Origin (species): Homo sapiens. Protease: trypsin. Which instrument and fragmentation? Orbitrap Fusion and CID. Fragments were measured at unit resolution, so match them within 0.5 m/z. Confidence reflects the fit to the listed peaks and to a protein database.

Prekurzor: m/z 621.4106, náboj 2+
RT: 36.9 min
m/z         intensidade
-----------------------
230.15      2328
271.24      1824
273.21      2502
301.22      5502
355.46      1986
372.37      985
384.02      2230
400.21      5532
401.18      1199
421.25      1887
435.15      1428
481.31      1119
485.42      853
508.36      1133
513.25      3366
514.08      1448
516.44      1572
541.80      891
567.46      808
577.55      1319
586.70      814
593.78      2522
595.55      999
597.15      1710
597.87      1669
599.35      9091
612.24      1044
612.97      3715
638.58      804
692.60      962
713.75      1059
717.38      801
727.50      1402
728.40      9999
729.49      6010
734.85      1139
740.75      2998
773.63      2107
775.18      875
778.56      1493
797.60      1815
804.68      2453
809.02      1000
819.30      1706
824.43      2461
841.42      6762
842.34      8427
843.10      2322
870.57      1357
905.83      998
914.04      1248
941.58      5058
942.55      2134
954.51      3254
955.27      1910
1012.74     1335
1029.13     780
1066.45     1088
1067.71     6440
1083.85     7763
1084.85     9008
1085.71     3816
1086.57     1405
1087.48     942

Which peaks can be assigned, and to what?
842.34 y7, 941.58 y8, 301.22 b1, 400.21 b2, 513.25 b3, 728.40 b5, 841.42 b6, 954.51 b7, 1067.71 b8, 273.21 a1, 372.37 a2, 485.42 a3, 824.43 b6-NH3 or y7-H2O, 612.24 precursor-H2O²⁺, 514.08 b3 isotope, 942.55 y8 isotope

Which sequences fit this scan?
(+229.16)-AVITNILLR, 99%

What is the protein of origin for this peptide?
Actin filament-associated protein 1 (AFAP1, Q8N556), residues 29 to 37.

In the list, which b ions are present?
b1, b2, b3, b5, b6, b7 and b8.

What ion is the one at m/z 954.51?
m/z 954.51 corresponds to b7, i.e. the first 7 residues (AVITNIL), charge 1+.